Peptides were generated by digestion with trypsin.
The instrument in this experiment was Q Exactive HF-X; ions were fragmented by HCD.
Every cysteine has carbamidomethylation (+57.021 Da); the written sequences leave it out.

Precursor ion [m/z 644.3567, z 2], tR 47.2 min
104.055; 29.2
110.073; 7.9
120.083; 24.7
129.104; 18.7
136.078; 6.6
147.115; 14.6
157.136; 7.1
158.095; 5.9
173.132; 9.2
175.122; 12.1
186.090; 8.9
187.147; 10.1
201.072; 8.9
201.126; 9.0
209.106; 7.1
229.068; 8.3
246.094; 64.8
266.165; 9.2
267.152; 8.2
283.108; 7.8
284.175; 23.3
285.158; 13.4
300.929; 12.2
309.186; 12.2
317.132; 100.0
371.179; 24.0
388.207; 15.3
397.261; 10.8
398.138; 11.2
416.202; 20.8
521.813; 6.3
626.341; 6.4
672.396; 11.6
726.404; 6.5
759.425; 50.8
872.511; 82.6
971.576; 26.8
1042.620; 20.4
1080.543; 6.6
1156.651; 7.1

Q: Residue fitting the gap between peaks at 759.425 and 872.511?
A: The observed gap, 113.086, agrees with the residue mass of leucine or isoleucine (L/I), 113.084.

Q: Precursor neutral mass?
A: By the relation M = (m/z − 1.00728) × 2, M is 1286.699 Da.

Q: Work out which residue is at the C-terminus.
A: Lysine [K].

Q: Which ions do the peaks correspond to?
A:
- y1 +K, 147.115
- y2 +H, 284.175
- y3 +L, 397.261
- y5 +FQ, 672.396
- y6 +S, 759.425
- y7 +I, 872.511
- y8 +V, 971.576
- y9 +A, 1042.620
- y9 2+, 521.813
- b2 +MN, 246.094
- b3 +A, 317.132
- b4 +V, 416.202
- y1-H2O, 129.104
- y2-H2O, 266.165
- y2-NH3, 267.152
- b2-NH3, 229.068
- a4, 388.207
- int NA-CO, 158.095
- int IS-CO, 173.132
- int NA, 186.090
- int IS, 201.126
- int NAV, 285.158
- imm M, 104.055
- imm H, 110.073
- imm F, 120.083

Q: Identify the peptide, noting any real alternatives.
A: MNAVISFQLHK
Probability: 99%

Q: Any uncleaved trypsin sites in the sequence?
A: The peptide contains none.

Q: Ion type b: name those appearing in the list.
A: b2, b3 and b4.

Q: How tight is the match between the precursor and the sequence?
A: Theoretical m/z 644.3475; mass error +14.2 ppm.